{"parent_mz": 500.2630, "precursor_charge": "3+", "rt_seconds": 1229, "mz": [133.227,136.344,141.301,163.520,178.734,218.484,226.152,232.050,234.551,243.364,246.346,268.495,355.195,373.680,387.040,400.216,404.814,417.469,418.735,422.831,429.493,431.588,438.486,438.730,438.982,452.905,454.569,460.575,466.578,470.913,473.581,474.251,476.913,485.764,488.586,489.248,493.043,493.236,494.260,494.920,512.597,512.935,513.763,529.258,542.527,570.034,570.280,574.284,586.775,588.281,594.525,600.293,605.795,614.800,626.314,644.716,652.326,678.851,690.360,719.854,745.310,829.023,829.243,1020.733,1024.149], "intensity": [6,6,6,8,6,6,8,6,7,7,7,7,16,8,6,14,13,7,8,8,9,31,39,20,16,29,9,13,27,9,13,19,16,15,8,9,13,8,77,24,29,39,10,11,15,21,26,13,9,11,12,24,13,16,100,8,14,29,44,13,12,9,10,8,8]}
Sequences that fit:
1) AAKEEAPKAEPEKT: 0.99
Modified residues: none
Formula: C64H107N17O24
Calculated monoisotopic mass: 1497.7675 Da
Mass error: -0.2 ppm
Protein: Brain acid soluble protein 1 (BASP1, P80723)
Protein positions: 77-90
Species: Homo sapiens
Residues whose order the peaks leave open: P7-E10, P11-E12
Matched peaks: {"b12++": 626.314, "precursor-H2O+++": 494.260, "b13++": 690.360, "y12+++": 452.905, "y12++": 678.851, "b6": 600.293, "y4": 474.251, "y11++": 614.800, "PEK internal": 355.195, "y9++": 485.764, "PKAEPE internal": 652.326, "b4": 400.216, "y11-H2O++": 605.795, "b5": 529.258}

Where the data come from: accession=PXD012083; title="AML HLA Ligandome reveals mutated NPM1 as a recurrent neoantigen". Species: Homo sapiens. Sample details: material: peripheral blood mononuclear cells; clinical group: acute myeloid leukemia; extract: HLA-bound peptides (immunoprecipitation). Digestion enzyme: none used. Frag. method: CID.